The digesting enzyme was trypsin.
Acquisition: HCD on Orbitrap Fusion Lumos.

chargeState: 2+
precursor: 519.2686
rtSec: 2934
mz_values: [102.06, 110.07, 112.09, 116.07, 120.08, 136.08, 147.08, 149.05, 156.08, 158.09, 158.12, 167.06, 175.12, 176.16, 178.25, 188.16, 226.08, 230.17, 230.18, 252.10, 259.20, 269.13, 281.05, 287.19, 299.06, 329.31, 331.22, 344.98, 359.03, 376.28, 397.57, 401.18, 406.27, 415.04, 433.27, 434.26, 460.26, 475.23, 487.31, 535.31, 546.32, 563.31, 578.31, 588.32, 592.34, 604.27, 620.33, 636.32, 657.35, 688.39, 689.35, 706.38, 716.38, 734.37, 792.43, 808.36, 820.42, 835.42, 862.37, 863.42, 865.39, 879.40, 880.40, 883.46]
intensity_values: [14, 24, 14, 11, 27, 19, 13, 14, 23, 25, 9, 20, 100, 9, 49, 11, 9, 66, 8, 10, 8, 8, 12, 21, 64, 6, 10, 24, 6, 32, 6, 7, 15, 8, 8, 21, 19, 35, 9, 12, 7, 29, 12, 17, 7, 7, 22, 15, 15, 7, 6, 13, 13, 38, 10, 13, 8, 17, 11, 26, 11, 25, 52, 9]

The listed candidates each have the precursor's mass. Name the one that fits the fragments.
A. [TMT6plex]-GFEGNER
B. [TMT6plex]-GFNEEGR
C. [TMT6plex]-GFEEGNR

(A)

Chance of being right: 0.98
Assigned peaks:
  175.12 y1
  475.23 y4
  604.27 y5
  287.19 b1
  434.26 b2
  563.31 b3
  620.33 b4
  734.37 b5
  863.42 b6
  158.09 y1-NH3
  401.18 y3-NH3
  259.20 a1
  406.27 a2
  535.31 a3
  592.34 a4
  706.38 a5
  835.42 a6
  102.06 imm. E
  112.09 imm. R-NH3
  120.08 imm. F
  230.17 whole tag